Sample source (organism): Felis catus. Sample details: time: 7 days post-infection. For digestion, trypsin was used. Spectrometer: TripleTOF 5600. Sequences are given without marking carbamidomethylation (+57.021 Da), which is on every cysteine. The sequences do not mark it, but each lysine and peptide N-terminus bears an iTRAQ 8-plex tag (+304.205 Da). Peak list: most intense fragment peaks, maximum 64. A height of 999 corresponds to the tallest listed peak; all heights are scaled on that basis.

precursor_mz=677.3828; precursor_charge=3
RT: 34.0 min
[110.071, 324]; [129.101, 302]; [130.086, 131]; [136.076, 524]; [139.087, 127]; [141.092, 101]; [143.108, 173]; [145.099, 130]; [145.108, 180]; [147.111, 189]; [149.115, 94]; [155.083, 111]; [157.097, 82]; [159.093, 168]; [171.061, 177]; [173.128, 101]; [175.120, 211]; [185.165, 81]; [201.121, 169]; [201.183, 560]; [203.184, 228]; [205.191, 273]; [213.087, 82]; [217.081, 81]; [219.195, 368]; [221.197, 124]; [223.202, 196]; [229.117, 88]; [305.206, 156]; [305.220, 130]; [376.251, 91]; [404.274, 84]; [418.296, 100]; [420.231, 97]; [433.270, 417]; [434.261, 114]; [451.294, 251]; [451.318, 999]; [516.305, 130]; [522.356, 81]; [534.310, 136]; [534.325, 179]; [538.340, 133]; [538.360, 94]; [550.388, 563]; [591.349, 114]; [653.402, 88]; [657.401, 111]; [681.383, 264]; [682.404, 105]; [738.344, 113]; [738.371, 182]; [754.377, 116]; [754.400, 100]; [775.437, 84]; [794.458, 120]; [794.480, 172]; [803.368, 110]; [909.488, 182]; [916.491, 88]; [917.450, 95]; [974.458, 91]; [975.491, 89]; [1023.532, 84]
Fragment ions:
| m/z | ion |
|---|---|
| 433.270 | b1+ |
| 451.318 | y1+ |
| 516.305 | b2-H2O+ |
| 534.325 | b2+ |
| 550.388 | y2+ |
| 653.402 | a3+ |
| 681.383 | b3+ |
| 794.480 | b4+ |
| 909.488 | b5+ |
| 1023.532 | b6+ |
Peptide: QTFIDNTENIVK (very strong)
Elemental formula: C76[13C]14H148N22[15N]2O28; Error: -1.9 ppm; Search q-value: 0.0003; Source protein: IQ motif containing GTPase activating protein 2 (IQGAP2, A0ABI7Z515); Residues: 763-774; Species: Felis catus; Neutral mass: 2029.127 Da; Residues whose order the peaks leave open: T7-I10